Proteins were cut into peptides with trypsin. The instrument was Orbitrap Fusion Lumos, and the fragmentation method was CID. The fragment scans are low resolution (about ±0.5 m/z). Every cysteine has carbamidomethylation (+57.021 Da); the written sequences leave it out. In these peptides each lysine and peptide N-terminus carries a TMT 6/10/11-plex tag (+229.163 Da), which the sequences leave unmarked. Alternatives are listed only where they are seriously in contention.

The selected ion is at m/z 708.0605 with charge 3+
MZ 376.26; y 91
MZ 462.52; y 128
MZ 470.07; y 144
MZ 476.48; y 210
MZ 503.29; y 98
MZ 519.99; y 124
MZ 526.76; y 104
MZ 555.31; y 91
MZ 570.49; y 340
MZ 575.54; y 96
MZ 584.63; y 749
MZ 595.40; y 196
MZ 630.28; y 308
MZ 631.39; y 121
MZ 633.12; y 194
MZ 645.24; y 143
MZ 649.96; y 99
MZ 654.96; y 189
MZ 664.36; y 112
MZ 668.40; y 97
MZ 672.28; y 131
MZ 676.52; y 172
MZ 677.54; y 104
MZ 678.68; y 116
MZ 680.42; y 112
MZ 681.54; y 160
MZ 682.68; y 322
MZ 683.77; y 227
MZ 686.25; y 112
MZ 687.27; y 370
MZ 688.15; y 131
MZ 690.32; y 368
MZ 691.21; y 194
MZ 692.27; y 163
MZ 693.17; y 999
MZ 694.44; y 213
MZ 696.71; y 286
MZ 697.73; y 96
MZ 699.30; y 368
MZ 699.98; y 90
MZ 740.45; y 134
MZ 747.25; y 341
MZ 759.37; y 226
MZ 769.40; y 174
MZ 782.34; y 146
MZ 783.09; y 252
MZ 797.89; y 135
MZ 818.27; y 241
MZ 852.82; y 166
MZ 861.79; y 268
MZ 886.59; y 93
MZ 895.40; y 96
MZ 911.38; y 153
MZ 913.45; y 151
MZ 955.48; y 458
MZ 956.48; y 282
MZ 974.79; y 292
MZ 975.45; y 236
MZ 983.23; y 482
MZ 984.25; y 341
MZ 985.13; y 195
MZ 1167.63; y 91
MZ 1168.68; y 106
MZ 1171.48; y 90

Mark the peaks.
630.28 [y6] | 759.37 [y7 +E] | 955.48 [y9 +PV] | 1171.48 [y11 +SE] | 699.30 [y13 2+ +PE] | 476.48 [b6 2+] | 519.99 [b7 2+ +S] | 1167.63 [b8 +E] | 584.63 [b8 2+] | 633.12 [b9 2+ +P] | 682.68 [b10 2+ +V] | 747.25 [b11 2+ +E] | 818.27 [b13 2+ +AA] | 861.79 [b14 2+ +S] | 974.79 [b16 2+ +PE] | 595.40 [b3-NH3] | 631.39 [y6 isotope] | 956.48 [y9 isotope]

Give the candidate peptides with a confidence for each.
LLRLPESEPVEAASPER
Confidence in the match: 0.99

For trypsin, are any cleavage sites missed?
The enzyme failed to cut after R3, giving a count of 1.

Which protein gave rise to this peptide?
Threonylcarbamoyl-AMP synthase (Yrdc, Q3U5F4), residues 48 to 64.

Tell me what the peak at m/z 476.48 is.
The peak at m/z 476.48 comes from b6 2+, that is, the first 6 residues (LLRLPE), charge 2+.

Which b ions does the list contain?
b6, b7, b8, b9, b10, b11, b13, b14 and b16.